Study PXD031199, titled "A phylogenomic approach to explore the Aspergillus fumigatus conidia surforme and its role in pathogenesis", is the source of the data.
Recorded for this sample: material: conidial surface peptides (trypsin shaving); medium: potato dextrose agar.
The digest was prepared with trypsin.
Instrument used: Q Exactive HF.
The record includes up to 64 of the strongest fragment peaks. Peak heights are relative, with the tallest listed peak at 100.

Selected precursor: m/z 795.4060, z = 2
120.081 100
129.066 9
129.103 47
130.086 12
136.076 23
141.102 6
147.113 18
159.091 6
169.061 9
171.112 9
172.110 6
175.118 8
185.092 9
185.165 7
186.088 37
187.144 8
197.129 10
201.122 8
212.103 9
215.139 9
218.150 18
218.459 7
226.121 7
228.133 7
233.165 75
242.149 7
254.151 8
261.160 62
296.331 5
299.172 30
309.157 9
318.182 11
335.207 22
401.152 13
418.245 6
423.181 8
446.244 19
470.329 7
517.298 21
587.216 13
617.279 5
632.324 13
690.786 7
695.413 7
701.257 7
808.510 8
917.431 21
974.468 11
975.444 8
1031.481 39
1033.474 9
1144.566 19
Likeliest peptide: FLGQIGGPGMDADIAK [0.99]
Theoretical neutral mass: 1588.7919 Da; Share of listed intensity explained: 71%; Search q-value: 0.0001; Specificity: one end was not made by the enzyme; Residues whose order the peaks leave open: F1-L2, P8-M10, A12-I14
Assignments:
* 147.113 = y1
* 218.150 = y2
* 517.298 = y5
* 632.324 = y6
* 917.431 = y9
* 974.468 = y10
* 1031.481 = y11
* 261.160 = b2
* 318.182 = b3
* 446.244 = b4
* 129.103 = y1-H2O
* 130.086 = y1-NH3
* 201.122 = y2-NH3
* 233.165 = a2
* 418.245 = a4
* 171.112 = internal-LG
* 186.088 = internal-GQ
* 212.103 = internal-GGP
* 228.133 = internal-IGG
* 242.149 = internal-QI
* 299.172 = internal-LGQ
* 401.152 = internal-PGMD
* 587.216 = internal-PGMDAD
* 120.081 = imm F